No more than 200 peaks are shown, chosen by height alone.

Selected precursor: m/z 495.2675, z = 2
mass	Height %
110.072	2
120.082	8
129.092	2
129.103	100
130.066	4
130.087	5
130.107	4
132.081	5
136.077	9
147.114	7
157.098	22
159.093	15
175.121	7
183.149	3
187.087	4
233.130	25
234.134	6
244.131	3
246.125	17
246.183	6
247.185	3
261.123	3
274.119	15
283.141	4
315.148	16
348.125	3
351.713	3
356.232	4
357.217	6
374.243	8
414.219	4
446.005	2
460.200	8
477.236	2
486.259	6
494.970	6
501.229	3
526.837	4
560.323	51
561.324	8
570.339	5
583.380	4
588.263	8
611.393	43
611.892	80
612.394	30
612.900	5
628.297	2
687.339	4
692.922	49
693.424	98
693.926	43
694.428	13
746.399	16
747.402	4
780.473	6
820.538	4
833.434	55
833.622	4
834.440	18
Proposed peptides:
1) GVSWWQVK | very high
Modified residues: none
Formula: C48H68N12O11
Calculated mass: 988.5131 Da
Explained intensity: 40%
Backbone bonds with an ion: 6 of 7
Observed mass: 988.520 Da
Order not fixed by the main ion series: G1-V2
Peak labels: a2 = 129.103, y6 = 833.434, y4 = 560.323, b2 = 157.098, y6 isotope = 834.440, y5 = 746.399, Imm-W = 159.093, y4 isotope = 561.324, internal SWWQ = 588.263, internal SWW = 460.200, y3 = 374.243, y1 = 147.114, y2 = 246.183, y3-NH3 = 357.217, p-H2O²⁺ = 486.259, y1-NH3 = 130.087, y3-H2O = 356.232, y5 isotope = 747.402, internal WQV = 414.219, a2 isotope = 130.107, b3 = 244.131, internal WWQ = 501.229, y2 isotope = 247.185

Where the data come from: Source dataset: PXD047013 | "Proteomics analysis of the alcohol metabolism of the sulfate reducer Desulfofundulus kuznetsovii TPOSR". Material from Desulfofundulus sp. TPOSR was analysed. Sample details: strain: TPOSR (DSM 110707); genome: GCF_011393055.1; material: cells; treatment: methanol (20 mM) as electron donor; time: mid-exponential phase. Proteins were digested with trypsin. Measured on Orbitrap Exploris 480 (HCD).